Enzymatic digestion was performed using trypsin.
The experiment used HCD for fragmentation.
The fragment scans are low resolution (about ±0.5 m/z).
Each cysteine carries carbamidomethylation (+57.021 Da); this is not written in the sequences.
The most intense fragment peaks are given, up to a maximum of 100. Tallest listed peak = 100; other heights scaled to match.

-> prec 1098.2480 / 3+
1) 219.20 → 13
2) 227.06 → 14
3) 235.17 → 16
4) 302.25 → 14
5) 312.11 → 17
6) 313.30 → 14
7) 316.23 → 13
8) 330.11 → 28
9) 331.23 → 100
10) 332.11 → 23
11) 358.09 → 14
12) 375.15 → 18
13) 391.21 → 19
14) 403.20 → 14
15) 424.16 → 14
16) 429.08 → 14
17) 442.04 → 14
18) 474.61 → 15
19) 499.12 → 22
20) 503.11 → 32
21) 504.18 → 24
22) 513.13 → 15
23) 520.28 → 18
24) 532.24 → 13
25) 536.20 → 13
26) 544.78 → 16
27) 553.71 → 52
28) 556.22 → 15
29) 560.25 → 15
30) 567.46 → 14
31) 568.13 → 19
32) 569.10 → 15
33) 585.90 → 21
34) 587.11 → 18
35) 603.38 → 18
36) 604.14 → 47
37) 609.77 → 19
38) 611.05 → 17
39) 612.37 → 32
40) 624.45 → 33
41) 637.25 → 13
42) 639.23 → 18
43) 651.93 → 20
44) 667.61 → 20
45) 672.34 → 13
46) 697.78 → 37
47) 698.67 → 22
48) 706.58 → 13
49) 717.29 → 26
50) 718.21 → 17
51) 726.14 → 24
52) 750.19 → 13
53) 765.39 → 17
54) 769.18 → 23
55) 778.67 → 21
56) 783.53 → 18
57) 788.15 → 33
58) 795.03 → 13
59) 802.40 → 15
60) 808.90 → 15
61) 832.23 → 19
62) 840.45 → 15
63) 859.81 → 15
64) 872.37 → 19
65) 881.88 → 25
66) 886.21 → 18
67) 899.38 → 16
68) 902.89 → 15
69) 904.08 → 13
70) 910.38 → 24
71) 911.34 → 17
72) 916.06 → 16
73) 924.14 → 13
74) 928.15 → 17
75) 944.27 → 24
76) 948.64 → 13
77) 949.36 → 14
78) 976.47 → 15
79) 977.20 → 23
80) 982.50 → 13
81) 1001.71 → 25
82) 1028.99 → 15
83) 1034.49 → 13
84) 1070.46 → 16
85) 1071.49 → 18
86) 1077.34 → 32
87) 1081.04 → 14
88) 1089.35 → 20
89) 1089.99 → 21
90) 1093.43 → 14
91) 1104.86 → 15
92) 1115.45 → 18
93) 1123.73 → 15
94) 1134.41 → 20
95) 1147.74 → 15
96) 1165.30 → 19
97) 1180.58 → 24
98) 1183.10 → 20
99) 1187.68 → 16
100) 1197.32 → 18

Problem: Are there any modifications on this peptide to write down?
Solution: Yes, report oxidation on M12.

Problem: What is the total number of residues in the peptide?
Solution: 31 amino acid residues.

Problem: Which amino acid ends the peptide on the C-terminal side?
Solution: Lysine (K).

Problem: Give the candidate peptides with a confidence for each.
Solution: DRNIIGLQSHLM(+15.99)GLDTLGLNDVLAITGDPSK
Assignment confidence: 99%

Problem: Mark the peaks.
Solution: 331.23: y3 | 358.09: a3 | 429.08: y4-NH3 | 499.12: b4 | 503.11: y5 | 604.14: y6 | 612.37: b5 | 624.45: b11^2+ | 697.78: b12^2+ | 717.29: y7 | 788.15: y8 | 840.45: b15^2+ | 910.38: b8 | 911.34: b8 13C | 1089.35: b20^2+ | 1115.45: y11 | 1134.41: b10

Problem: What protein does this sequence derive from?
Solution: Bifunctional homocysteine S-methyltransferase/5,10-methylenetetrahydrofolate reductase (yitJ, O06745), residues 387 to 417.